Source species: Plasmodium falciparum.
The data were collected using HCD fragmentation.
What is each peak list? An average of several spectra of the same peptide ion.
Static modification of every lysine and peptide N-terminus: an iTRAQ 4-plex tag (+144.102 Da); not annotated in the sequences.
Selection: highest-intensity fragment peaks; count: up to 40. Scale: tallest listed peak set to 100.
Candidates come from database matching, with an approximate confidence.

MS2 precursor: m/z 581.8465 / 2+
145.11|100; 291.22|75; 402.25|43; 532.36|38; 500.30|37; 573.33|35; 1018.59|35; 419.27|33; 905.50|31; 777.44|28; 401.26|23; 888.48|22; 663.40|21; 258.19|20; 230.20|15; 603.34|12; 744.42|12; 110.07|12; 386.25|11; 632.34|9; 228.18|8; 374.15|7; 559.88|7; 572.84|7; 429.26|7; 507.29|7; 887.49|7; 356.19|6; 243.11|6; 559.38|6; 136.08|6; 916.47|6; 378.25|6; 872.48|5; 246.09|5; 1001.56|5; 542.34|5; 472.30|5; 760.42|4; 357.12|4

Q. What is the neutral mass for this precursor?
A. First m/z − 1.00728, then × 2: 1161.678 Da.

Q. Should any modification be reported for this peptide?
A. Modifications to report: none.

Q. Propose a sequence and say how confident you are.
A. IQNMIQK
Probability correct: 0.99

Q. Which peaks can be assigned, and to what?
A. 145.11 -> whole tag; 230.20 -> a1; 243.11 -> int. QN; 246.09 -> int. NM; 258.19 -> b1; 291.22 -> y1; 374.15 -> int. QNM; 386.25 -> b2; 401.26 -> y2-H2O; 402.25 -> y2-NH3; 419.27 -> y2; 472.30 -> a3; 500.30 -> b3; 532.36 -> y3; 572.84 -> parent-H2O 2+; 573.33 -> parent-NH3 2+; 663.40 -> y4; 744.42 -> b5; 760.42 -> y5-NH3; 777.44 -> y5; 872.48 -> b6; 888.48 -> y6-NH3; 905.50 -> y6

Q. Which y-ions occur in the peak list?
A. y1, y2, y3, y4, y5 and y6.

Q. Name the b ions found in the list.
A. b1, b2, b3, b5 and b6.

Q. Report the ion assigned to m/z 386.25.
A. m/z 386.25 is identified as b2, representing the first 2 residues (IQ), charge 1+.